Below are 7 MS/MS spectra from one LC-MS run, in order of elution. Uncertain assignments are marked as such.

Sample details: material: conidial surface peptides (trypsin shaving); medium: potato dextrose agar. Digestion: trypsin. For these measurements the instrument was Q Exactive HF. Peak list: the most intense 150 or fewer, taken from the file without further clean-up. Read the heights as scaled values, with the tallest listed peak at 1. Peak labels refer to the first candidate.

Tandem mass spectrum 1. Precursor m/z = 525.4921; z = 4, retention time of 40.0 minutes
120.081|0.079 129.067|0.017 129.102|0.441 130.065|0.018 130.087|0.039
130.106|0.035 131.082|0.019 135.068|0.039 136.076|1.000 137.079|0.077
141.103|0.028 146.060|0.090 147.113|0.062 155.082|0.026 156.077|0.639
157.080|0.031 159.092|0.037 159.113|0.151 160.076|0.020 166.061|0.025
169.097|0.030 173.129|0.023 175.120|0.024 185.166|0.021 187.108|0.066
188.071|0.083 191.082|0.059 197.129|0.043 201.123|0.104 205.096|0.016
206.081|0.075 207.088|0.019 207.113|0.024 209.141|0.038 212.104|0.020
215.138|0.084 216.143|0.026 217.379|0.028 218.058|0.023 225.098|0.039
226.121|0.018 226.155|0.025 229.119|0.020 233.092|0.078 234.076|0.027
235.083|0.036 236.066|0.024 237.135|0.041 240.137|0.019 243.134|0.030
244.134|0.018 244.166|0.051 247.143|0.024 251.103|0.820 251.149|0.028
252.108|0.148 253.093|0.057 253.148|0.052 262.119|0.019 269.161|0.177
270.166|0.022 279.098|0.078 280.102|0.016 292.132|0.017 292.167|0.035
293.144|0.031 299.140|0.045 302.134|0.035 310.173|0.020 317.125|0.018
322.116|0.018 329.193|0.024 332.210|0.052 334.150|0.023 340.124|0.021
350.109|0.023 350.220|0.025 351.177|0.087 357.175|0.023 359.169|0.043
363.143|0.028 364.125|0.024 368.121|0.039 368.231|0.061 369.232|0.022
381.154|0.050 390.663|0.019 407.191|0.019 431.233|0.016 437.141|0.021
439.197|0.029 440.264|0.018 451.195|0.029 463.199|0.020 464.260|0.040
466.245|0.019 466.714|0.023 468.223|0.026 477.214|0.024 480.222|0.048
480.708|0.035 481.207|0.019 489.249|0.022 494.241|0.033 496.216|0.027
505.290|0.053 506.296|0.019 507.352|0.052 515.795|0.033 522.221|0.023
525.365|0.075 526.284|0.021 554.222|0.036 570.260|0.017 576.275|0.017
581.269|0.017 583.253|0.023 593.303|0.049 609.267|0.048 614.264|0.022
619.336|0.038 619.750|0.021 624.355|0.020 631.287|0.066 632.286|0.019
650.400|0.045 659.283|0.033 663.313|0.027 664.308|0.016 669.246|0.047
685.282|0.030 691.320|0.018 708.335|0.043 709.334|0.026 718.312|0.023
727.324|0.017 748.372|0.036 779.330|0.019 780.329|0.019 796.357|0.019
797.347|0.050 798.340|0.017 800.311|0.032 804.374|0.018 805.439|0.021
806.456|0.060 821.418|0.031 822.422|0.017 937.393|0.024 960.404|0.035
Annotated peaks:
* 136.076 = Y immonium
* 251.103 = a2
* 156.077 = y1
* 269.161 = y2
* 159.113 = int. SV-CO
* 252.108 = int. NH
* 201.123 = int. DI-CO
* 351.177 = int. NHV
* 215.138 = int. IE-CO
* 279.098 = b2
* 137.079 = Y immonium+i
* 187.108 = int. SV
* 368.231 = y3
* 253.093 = int. DH
* 505.290 = y4
* 253.148 = y4²⁺
* 381.154 = int. ENH
* 480.222 = int. ENHV
* 237.135 = int. HV
* 464.260 = int. NHVI
* 225.098 = int. HS
* 368.121 = int. DDH
* 209.141 = int. HV-CO
* 619.336 = y5
* 748.372 = y6
* 302.134 = int. SVD
* 292.167 = int. YK
* 800.311 = b6
* 157.080 = y1+i
* 243.134 = int. IE
* 685.282 = b5
* 169.097 = int. SV-H2O
* 451.195 = b11³⁺
* 439.197 = int. DHSV
* 363.143 = int. ENH-H2O
* 251.149 = y2-H2O
* 496.216 = int. KDDH
* 216.143 = int. IE-CO+i
* 350.220 = y3-H2O
* 207.113 = y5³⁺
* 357.175 = int. IEN
* 522.221 = int. YKDD
* 270.166 = y2+i
* 369.232 = y3+i
* 619.750 = b10²⁺
* 340.124 = int. DHS
* 229.119 = int. DI
* 310.173 = y5²⁺
* 207.088 = int. HS-H2O
* 407.191 = int. YKD
* 506.296 = y4+i
* 322.116 = int. DHS-H2O
* 570.260 = b4
* 280.102 = b2+i
* 431.233 = y7²⁺
Candidate: DYYKDDHSVDIENHVIH (99%)
PTMs: none
Theoretical neutral mass: 2097.9392 Da
Share of listed intensity explained: 58%
Cleavages seen: 11 of 16

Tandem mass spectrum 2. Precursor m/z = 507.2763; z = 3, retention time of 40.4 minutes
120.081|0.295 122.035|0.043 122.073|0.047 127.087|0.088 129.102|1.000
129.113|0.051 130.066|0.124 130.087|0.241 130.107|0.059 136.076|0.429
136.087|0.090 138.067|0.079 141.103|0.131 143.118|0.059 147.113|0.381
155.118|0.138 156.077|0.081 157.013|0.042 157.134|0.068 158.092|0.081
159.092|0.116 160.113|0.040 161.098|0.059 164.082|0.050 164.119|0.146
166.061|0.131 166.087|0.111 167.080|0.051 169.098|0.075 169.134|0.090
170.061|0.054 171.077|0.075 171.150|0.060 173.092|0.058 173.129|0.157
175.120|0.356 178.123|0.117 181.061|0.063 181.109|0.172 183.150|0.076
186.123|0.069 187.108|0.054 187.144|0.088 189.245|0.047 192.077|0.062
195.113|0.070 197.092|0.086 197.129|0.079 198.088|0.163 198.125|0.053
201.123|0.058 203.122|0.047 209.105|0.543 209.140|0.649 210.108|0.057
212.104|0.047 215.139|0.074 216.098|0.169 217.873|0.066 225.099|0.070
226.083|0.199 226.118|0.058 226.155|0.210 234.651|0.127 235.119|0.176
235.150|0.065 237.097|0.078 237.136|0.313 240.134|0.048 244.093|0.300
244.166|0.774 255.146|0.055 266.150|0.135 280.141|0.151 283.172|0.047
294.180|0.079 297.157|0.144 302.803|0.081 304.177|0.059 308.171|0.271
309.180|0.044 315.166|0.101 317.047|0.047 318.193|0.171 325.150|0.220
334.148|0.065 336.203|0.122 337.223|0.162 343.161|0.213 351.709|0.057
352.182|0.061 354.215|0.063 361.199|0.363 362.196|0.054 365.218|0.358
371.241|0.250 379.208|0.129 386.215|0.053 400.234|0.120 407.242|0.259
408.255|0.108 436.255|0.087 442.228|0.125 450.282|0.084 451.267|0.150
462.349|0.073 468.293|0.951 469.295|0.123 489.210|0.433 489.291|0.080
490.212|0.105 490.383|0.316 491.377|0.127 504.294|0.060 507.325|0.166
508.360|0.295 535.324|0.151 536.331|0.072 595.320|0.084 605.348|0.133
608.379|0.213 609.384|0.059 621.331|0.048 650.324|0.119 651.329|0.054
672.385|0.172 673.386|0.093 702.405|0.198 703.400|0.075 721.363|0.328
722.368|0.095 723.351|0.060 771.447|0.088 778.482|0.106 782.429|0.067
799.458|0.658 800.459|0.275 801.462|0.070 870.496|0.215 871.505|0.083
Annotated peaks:
* 468.293 = y4
* 799.458 = y7
* 175.120 = y1
* 721.363 = b7
* 244.093 = b2
* 800.459 = y7+i
* 308.171 = int. VAH
* 407.242 = int. VVAH
* 371.241 = y3
* 325.150 = b3-H2O
* 870.496 = y8
* 343.161 = b3
* 226.083 = b2-H2O
* 702.405 = y6
* 216.098 = a2
* 280.141 = int. AHA
* 451.267 = y4-NH3
* 266.150 = int. APP
* 605.348 = y5
* 379.208 = int. VAHA
* 234.651 = y4²⁺
* 442.228 = b4
* 469.295 = y4+i
* 400.234 = y7²⁺
* 650.324 = b6
* 315.166 = a3
* 722.368 = b7+i
* 450.282 = y4-H2O
* 871.505 = y8+i
* 158.092 = y1-NH3
* 294.180 = int. PPV
* 801.462 = y7+2i
* 186.123 = y3²⁺
* 782.429 = y7-NH3
* 354.215 = y3-NH3
* 352.182 = b7-H2O²⁺
* 351.709 = y6²⁺
* 651.329 = b6+i
* 129.113 = R immonium
Candidate: [Formyl]-NTVVAHAPPHPPVR (80%) or NT[Formyl]VVAHAPPHPPVR (5%)
The fragments leave the site open.

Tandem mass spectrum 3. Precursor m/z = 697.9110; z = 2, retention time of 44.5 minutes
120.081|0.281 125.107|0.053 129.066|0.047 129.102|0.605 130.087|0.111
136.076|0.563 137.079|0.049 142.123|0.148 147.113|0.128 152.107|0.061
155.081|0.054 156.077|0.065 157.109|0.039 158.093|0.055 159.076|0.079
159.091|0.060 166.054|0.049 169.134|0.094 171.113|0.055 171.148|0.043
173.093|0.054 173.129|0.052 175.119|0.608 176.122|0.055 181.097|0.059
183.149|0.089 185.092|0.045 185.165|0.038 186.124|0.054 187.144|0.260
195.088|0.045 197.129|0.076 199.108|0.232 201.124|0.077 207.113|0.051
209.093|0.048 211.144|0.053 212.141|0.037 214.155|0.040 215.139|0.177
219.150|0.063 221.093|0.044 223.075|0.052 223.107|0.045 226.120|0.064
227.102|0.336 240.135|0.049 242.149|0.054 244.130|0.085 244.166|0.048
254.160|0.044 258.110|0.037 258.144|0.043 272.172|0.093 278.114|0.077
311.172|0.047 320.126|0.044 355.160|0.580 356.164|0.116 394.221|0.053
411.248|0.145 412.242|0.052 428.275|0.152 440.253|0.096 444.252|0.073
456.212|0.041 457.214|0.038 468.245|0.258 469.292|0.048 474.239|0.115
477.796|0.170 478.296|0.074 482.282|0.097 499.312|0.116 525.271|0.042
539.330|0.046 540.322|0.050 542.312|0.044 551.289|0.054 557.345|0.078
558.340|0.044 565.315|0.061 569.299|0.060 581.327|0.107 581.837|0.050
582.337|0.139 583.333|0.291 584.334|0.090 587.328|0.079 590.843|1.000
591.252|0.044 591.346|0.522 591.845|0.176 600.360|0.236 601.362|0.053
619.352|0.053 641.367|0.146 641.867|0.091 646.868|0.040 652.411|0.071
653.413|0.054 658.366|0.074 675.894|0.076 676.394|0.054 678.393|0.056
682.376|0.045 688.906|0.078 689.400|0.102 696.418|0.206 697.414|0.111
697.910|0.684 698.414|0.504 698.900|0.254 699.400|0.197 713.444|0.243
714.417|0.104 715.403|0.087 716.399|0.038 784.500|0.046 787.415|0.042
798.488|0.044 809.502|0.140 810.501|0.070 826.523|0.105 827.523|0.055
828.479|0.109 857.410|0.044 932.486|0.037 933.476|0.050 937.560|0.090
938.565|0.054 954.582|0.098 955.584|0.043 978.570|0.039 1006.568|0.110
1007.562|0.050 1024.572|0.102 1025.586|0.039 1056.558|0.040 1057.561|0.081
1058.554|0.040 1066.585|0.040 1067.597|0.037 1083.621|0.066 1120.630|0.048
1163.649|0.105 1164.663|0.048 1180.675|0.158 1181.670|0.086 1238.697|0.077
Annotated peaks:
* 590.843 = y10²⁺
* 697.910 = precursor²⁺
* 175.119 = y1
* 355.160 = int. PEQ
* 591.346 = y10²⁺+i
* 698.414 = precursor²⁺+i
* 227.102 = int. PE
* 583.333 = y5-NH3
* 187.144 = a2
* 468.245 = int. PEQL
* 713.444 = y6
* 600.360 = y5
* 199.108 = int. TP
* 215.139 = b2
* 591.845 = y10²⁺+2i
* 477.796 = y8²⁺
* 1180.675 = y10
* 428.275 = y3
* 641.367 = y11²⁺
* 411.248 = y3-NH3
* 809.502 = y7-NH3
* 582.337 = y5-H2O
* 356.164 = int. PEQ+i
* 499.312 = y4
* 581.327 = int. PEQLI
* 826.523 = y7
* 1163.649 = y10-NH3
* 689.400 = precursor-NH3²⁺
* 954.582 = y8
* 482.282 = y4-NH3
* 641.867 = y11²⁺+i
* 584.334 = y5-NH3+i
* 937.560 = y8-NH3
* 1181.670 = y10+i
* 688.906 = precursor-H2O²⁺
* 197.129 = b2-H2O
* 478.296 = y8²⁺+i
* 810.501 = y7-NH3+i
* 1083.621 = y9
* 569.299 = b5
* 181.097 = int. TP-H2O
* 171.113 = int. TP-CO
* 176.122 = y1+i
* 158.093 = y1-NH3
* 827.523 = y7+i
* 938.565 = y8-NH3+i
* 242.149 = int. QL
* 155.081 = int. TA-H2O
* 551.289 = b5-H2O
* 173.093 = int. TA
* 601.362 = y5+i
* 581.837 = y10-H2O²⁺
* 209.093 = int. PE-H2O
* 682.376 = b6
* 542.312 = y9²⁺
* 254.160 = int. PR
* 955.584 = y8+i
* 456.212 = int. TPEQ
* 1066.585 = y9-NH3
* 214.155 = int. QL-CO
* 157.109 = y1-H2O
* 1067.597 = y9-NH3+i
* 258.110 = int. EQ
Candidate: LTPEQLITAPRR (99%)
PTMs: none
Theoretical neutral mass: 1393.8041 Da
Share of listed intensity explained: 58%
Cleavages seen: 10 of 11

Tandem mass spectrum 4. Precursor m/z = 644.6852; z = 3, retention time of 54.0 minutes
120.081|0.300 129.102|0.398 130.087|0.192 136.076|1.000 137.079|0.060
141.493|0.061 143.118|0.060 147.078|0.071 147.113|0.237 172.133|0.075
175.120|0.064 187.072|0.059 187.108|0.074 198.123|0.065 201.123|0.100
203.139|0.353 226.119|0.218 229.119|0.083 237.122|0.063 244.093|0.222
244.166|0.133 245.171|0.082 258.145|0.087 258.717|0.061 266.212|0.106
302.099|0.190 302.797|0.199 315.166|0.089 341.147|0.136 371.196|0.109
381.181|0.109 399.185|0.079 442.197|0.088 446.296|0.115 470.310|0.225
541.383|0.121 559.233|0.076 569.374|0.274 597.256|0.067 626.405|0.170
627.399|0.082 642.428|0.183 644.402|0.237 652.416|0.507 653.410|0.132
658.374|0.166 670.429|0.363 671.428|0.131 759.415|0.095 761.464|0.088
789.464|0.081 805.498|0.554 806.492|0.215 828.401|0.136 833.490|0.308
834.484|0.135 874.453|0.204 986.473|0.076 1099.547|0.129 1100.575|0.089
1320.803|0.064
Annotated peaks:
* 136.076 = Y immonium
* 652.416 = b6-H2O
* 129.102 = y1-H2O
* 670.429 = b6
* 833.490 = b7
* 569.374 = b5
* 147.113 = y1
* 470.310 = b4
* 244.093 = int. QD
* 226.119 = int. PQ
* 874.453 = y8
* 130.087 = y1-NH3
* 642.428 = a6
* 658.374 = y6
* 341.147 = int. PQD
* 828.401 = b15-NH3²⁺
* 653.410 = b6-NH3
* 671.428 = b6+i
* 1099.547 = y10
* 541.383 = a5
* 446.296 = y4
* 201.123 = int. SI
* 759.415 = y7
* 399.185 = int. PDSV
* 187.108 = int. SV
* 198.123 = int. PQ-CO
* 137.079 = Y immonium+i
Candidate: RSILVTYPQDTPDSVIK (99%)
PTMs: none
Theoretical neutral mass: 1931.0364 Da
Share of listed intensity explained: 57%
Cleavages seen: 9 of 16

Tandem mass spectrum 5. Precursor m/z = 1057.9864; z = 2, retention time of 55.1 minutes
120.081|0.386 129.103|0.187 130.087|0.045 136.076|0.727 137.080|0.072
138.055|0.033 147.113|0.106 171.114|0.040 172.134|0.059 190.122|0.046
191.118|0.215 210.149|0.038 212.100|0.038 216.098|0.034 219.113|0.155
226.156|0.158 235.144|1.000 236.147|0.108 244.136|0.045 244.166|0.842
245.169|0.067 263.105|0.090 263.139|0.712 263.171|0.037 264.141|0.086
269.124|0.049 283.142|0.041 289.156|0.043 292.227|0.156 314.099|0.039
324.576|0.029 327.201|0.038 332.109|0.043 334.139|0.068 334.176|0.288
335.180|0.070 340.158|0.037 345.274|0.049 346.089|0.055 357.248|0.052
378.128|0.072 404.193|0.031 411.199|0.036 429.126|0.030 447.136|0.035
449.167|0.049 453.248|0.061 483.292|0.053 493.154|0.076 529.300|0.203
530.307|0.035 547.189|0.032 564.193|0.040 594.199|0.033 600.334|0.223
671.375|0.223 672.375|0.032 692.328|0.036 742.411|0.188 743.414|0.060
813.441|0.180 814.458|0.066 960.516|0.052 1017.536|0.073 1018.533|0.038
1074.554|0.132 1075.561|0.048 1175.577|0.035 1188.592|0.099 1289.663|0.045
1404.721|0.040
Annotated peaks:
* 235.144 = a2
* 244.166 = y2
* 136.076 = Y immonium
* 263.139 = b2
* 120.081 = F immonium
* 334.176 = b3
* 600.334 = y6
* 671.375 = y7
* 191.118 = int. AF-CO
* 529.300 = y5
* 742.411 = y8
* 129.103 = y1-H2O
* 813.441 = y9
* 226.156 = y2-H2O
* 219.113 = int. AF
* 1074.554 = y12
* 236.147 = a2+i
* 147.113 = y1
* 1188.592 = y13
* 264.141 = b2+i
* 493.154 = int. FDDD
* 1017.536 = y11
* 378.128 = int. FDD
* 137.080 = Y immonium+i
* 335.180 = b3+i
* 334.139 = int. AFD
* 245.169 = y2+i
* 743.414 = y8+i
* 346.089 = int. DDD
* 357.248 = y3
* 960.516 = y10
* 449.167 = int. AFDD
* 1075.561 = y12+i
* 130.087 = y1-NH3
* 1289.663 = y14
* 332.109 = int. DDT
* 171.114 = int. VA
* 314.099 = int. DDT-H2O
* 1018.533 = y11+i
* 530.307 = y5+i
* 447.136 = int. DDDT
* 216.098 = int. TN
* 672.375 = y7+i
Candidate: YVAFDDDTNGGFAAAAGS[Formyl]IPK (85%)
PTMs: formylation on S18
Theoretical neutral mass: 2113.9593 Da
Share of listed intensity explained: 85%
Cleavages seen: 15 of 20

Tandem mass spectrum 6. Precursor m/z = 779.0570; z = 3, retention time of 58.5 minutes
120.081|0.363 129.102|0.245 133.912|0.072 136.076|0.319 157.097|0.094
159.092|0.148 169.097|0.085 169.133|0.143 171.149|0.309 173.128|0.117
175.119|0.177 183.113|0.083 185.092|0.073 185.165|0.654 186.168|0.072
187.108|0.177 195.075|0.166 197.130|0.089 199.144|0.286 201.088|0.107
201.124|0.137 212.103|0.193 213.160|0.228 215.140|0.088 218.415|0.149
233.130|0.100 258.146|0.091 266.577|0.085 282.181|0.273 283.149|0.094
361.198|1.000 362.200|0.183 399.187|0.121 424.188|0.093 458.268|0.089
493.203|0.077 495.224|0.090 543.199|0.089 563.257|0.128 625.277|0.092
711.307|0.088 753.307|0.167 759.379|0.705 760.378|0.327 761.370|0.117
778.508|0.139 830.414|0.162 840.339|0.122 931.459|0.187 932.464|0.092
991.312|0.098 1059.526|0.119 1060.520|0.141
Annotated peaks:
* 361.198 = y2
* 759.379 = y6
* 185.165 = a2
* 120.081 = F immonium
* 760.378 = y6+i
* 129.102 = int. GV-CO
* 213.160 = b2
* 931.459 = y8
* 362.200 = y2+i
* 187.108 = int. VS
* 175.119 = y1
* 830.414 = y7
* 159.092 = W immonium
* 169.133 = int. PV-CO
* 1060.520 = y9+i
* 201.124 = int. SL
* 563.257 = y4
* 399.187 = int. PVSD
* 1059.526 = y9
* 173.128 = int. SL-CO
* 157.097 = int. GV
* 932.464 = y8+i
* 258.146 = int. SLG
* 197.130 = int. PV
* 169.097 = int. AP
* 183.113 = int. SL-H2O
* 186.168 = a2+i
Candidate: VIETDSGAFSLGVQTAPVSDWR (90%)
PTMs: none
Theoretical neutral mass: 2334.1492 Da
Share of listed intensity explained: 63%
Cleavages seen: 8 of 21

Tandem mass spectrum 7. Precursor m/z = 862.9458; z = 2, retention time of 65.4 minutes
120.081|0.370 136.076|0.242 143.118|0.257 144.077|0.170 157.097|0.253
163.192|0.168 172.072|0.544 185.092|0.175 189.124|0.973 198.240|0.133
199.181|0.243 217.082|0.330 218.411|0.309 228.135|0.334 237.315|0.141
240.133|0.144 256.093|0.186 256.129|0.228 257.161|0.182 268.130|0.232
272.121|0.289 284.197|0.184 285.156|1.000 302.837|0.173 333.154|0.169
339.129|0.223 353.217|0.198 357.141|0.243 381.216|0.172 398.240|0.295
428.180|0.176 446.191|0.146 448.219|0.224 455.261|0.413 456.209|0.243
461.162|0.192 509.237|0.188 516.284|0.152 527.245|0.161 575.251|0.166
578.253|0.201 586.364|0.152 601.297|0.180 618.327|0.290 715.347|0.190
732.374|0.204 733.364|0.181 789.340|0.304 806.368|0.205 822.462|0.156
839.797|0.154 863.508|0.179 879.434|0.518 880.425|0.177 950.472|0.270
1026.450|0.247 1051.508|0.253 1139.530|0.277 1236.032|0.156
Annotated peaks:
* 285.156 = int. LNG
* 189.124 = y2
* 120.081 = F immonium
* 789.340 = b8-NH3
* 398.240 = int. GLLN
* 272.121 = b3
* 1139.530 = b11
* 157.097 = b2
* 1026.450 = b10
* 456.209 = b5-H2O
* 136.076 = Y immonium
* 448.219 = int. NYGL
* 806.368 = b8
* 284.197 = y3-H2O
* 333.154 = int. AFN
* 527.245 = b6-H2O
* 586.364 = y6
Candidate: VGDTTAFNYGLLNGLLG (75%) or VGDTTAFNYGILNGLLG (15%)
These differ only by I and L, which have the same mass.